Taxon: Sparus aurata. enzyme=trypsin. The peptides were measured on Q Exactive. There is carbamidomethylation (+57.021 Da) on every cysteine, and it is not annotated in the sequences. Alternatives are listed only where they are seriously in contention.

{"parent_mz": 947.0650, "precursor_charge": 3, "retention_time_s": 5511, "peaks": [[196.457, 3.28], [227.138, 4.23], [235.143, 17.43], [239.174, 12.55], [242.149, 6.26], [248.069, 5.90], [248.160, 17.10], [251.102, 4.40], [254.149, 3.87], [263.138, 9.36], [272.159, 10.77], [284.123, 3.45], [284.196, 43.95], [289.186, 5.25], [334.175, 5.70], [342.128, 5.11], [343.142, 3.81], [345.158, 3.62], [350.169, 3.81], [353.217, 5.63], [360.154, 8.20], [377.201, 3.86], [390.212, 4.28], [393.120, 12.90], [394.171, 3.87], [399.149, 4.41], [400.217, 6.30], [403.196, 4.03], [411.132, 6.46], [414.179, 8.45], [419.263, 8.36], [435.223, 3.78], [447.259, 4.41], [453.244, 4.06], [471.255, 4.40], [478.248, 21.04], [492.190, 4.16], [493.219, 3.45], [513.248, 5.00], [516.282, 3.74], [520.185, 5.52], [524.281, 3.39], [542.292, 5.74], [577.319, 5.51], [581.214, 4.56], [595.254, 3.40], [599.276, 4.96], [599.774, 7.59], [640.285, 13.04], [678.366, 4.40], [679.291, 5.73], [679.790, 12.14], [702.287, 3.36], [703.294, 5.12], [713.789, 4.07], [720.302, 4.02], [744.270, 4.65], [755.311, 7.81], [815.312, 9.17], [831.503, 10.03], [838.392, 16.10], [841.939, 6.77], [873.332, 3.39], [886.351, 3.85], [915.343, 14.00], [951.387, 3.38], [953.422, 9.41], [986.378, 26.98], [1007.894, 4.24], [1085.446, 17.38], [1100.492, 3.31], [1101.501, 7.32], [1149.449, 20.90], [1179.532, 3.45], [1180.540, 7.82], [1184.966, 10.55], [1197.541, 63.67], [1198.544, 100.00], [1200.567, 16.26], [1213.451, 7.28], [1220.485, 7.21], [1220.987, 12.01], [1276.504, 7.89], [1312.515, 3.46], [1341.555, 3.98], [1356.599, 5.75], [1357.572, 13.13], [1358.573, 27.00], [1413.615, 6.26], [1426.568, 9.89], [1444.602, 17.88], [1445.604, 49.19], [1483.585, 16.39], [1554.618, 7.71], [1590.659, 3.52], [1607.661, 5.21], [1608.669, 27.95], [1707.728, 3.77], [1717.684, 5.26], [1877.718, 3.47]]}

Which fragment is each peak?
m/z 493.219: y4
m/z 640.285: y5
m/z 755.311: y6
m/z 915.343: y7
m/z 986.378: y8
m/z 1085.446: y9
m/z 1426.568: y12
m/z 713.789: y12 2+
m/z 1483.585: y13
m/z 1554.618: y14
m/z 1717.684: y15
m/z 1877.718: y16
m/z 1007.894: y17 2+
m/z 1149.449: y20 2+
m/z 1184.966: y21 2+
m/z 1220.485: y22 2+
m/z 272.159: b3
m/z 400.217: b4
m/z 471.255: b5
m/z 542.292: b6
m/z 1356.599: b13
m/z 1413.615: b14
m/z 254.149: b3-H2O
m/z 453.244: b5-H2O
m/z 524.281: b6-H2O
m/z 284.123: internal PAD
m/z 342.128: internal PED
m/z 399.149: internal GPED
m/z 581.214: internal PADHC
m/z 744.270: internal PADHCY
m/z 1220.987: y22 2+ isotope

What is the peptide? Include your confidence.
TGLQAAPADHCYAGPEDVACDFCTGR
Estimated confidence: 99%
Other contenders: none
Probable co-eluting peptide: IAVYSCPFDCTVTETK, charge 2, m/z 945.93; its peaks: y2 248.160, b3 284.196, y3 377.201, b4 447.259, y4 478.248, y5 577.319, y6 678.366, y7 838.392, y8 953.422, y9 1100.492, y10 1197.541, y11 1357.572, y12 1444.602, y13 1607.661